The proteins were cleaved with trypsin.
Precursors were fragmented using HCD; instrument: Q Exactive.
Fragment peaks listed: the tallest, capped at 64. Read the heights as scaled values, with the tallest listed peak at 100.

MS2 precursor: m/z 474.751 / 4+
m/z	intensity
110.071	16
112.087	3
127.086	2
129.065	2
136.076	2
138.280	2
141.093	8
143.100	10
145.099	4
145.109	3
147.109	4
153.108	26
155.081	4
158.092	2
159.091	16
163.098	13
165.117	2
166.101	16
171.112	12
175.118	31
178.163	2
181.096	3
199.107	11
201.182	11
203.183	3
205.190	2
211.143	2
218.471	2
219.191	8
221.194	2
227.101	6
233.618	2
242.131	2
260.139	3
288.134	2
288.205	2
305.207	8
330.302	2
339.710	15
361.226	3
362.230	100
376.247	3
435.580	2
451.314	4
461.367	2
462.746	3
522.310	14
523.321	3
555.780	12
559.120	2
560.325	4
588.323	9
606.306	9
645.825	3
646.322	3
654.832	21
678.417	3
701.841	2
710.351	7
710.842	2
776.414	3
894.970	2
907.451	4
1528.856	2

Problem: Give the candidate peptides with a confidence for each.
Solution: (+304.21)-GPEPTWMDRPHIR
ID confidence: confident, 99%
Could also be: none in contention

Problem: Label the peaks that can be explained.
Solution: 110.07 imm. H, 112.09 imm. R-NH3, 158.09 y_1-NH3, 159.09 imm. W, 171.11 int(PT-CO), 175.12 y_1, 181.10 int(PT-H2O), 199.11 int(PT), 227.10 int(PE), 260.14 int(TW-CO), 288.13 int(TW), 288.21 y_2, 339.71 y_5²⁺, 362.23 b_1, 462.75 y_7²⁺, 522.31 y_4, 555.78 y_8²⁺, 560.33 a_3, 588.32 b_3, 606.31 y_9²⁺, 645.83 y_10-H2O²⁺, 646.32 y_10-NH3²⁺, 654.83 y_10²⁺, 678.42 y_5, 710.35 y_11-H2O²⁺, 710.84 y_11-NH3²⁺, 776.41 y_6-NH3, 907.45 y_7-NH3